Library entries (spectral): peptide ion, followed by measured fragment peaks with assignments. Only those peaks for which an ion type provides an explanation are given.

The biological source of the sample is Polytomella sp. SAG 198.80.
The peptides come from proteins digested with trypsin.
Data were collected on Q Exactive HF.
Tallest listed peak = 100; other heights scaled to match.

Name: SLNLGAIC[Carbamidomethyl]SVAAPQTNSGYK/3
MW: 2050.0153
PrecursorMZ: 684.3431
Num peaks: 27
136.075 2 immonium Y
173.127 4 a2+
201.122 3 b2+
226.117 2 internal-PQ
315.164 5 b3+
327.164 1 internal-PQT
356.192 2 internal-NLGA
428.247 2 b4+
439.206 3 y8-NH3++
441.206 1 internal-PQTN
447.717 17 y8++
454.226 3 y4+
467.257 2 b5-H2O+
538.289 7 b6-H2O+
539.277 3 b6-NH3+
556.305 8 b6+
568.272 6 y5+
652.357 2 b7-NH3+
669.310 20 y6+
780.347 8 y7-NH3+
797.376 13 y7+
829.421 2 b8+
876.409 10 y8-H2O+
894.426 100 y8+
965.460 29 y9+
1036.499 32 y10+
1222.591 6 y12+
How sure: 99%

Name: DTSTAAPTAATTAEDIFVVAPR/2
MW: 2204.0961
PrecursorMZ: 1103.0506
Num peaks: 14
343.206 1 y3+
458.183 1 b5-H2O+
688.406 1 y6+
801.489 6 y7+
916.514 3 y8+
1045.565 6 y9+
1116.587 8 y10+
1217.640 9 y11+
1318.690 16 y12+
1389.728 16 y13+
1460.771 8 y14+
1561.795 6 y15+
1658.859 100 y16+
1729.879 10 y17+
How sure: 99%

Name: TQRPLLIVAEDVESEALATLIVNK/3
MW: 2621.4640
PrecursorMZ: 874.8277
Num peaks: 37
129.102 2 y1-H2O+
143.118 1 internal-VA-CO
147.113 2 y1+
171.113 2 internal-VA
183.149 6 internal-PL-CO
185.165 2 internal-IV-CO
211.144 9 internal-PL
213.160 2 internal-IV
217.081 1 internal-ES
229.119 1 internal-VE
261.155 7 y2+
268.166 1 internal-LAT-H2O
286.177 2 internal-LAT
288.118 3 internal-SEA
316.113 3 internal-AED
324.227 5 internal-PLL
344.146 3 internal-EDV
360.224 7 y3+
386.215 2 b3+
399.259 4 internal-LATL
411.762 7 b7++
415.184 4 internal-VAED
461.294 7 b8++
473.308 8 y4+
496.816 5 b9++
596.352 4 b5+
618.856 8 b11++
687.446 7 y6+
709.430 26 b6+
758.471 11 y7+
822.521 58 b7+
871.550 17 y8+
921.577 46 b8+
942.601 16 y9+
992.617 23 b9+
1236.687 100 b11+
1534.810 29 b14-NH3+
How sure: 99%

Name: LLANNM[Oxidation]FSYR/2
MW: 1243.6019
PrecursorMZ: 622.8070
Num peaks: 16
120.081 7 immonium F
136.075 5 immonium Y
175.119 5 y1+
199.180 9 a2+
227.175 5 b2+
425.214 5 y3+
572.283 16 y4+
655.310 6 b6-H2O+
719.315 3 y5+
769.367 22 y6-CH4SO+
833.360 7 y6+
883.399 33 y7-CH4SO+
947.389 8 y7+
954.442 100 y8-CH4SO+
1018.445 32 y8+
1067.527 9 y9-CH4SO+
How sure: 99%

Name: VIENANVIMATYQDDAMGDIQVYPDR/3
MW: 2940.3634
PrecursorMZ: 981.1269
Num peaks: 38
136.075 2 immonium Y
175.119 5 y1+
185.164 2 a2+
213.159 1 b2+
292.128 2 internal-YQ
304.096 1 internal-MGD
357.177 1 internal-IEN
359.118 2 internal-QDD
370.171 3 y3-NH3+
387.198 29 y3+
399.199 3 internal-NANV
414.198 2 internal-GDIQ
430.155 1 internal-QDDA
456.242 1 b4+
508.205 1 internal-TYQD
522.180 2 internal-YQDD
533.236 3 y4-NH3+
550.260 51 y4+
613.324 1 a6+
624.299 10 b6-NH3+
641.322 12 b6+
649.329 17 y5+
723.365 14 b7-NH3+
740.391 25 b7+
777.388 27 y6+
836.452 8 b8-NH3+
853.475 11 b8+
890.470 43 y7+
1005.501 20 y8+
1055.544 7 b10+
1062.518 100 y9+
1138.585 6 b11-H2O+
1193.557 50 y10+
1264.592 28 y11+
1379.625 25 y12+
1494.645 49 y13+
1605.675 13 y14-NH3+
1622.701 15 y14+
How sure: 99%